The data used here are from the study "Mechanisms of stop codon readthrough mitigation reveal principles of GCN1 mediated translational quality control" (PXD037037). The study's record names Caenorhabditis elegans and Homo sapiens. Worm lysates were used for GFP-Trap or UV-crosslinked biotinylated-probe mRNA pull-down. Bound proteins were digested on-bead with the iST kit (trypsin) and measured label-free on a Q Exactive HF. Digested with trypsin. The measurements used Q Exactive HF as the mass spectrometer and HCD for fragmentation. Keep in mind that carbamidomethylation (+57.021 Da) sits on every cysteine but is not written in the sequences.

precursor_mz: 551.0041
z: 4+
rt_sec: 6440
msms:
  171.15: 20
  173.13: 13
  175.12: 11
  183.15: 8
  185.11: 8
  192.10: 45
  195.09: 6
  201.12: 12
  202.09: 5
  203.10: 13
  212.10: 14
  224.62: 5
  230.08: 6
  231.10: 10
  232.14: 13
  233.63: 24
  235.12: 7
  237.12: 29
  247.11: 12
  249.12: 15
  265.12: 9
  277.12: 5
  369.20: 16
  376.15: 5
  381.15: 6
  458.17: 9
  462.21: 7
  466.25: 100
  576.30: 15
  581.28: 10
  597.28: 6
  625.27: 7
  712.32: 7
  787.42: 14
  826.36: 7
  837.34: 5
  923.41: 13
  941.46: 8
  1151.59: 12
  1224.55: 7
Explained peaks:
  175.12 y1 +R
  232.14 y2 +G
  369.20 y3 +H
  185.11 y3(2+)
  466.25 y4 +P
  233.63 y4(2+)
  581.28 y5 +D
  712.32 y6 +M
  826.36 y7 +N
  923.41 y8 +P
  462.21 y8(2+)
  265.12 b2 +YT
  247.11 b2-H2O
  376.15 b3-H2O
  237.12 a2
  195.09 int HG
  203.10 int TE-CO
  212.10 int PN
  231.10 int TE
  235.12 int PH
  249.12 int EF-CO
  277.12 int EF
  381.15 int GEHG
  458.17 int PNMD
Match: YTEFLGEHGPFPNMDPHGR, 99%
Chemical formula: C99H137N27O29S | Matched intensity: 65% | Source protein: glucuronosyltransferase (ugt-29, H2L0C9) | Residues: 468-486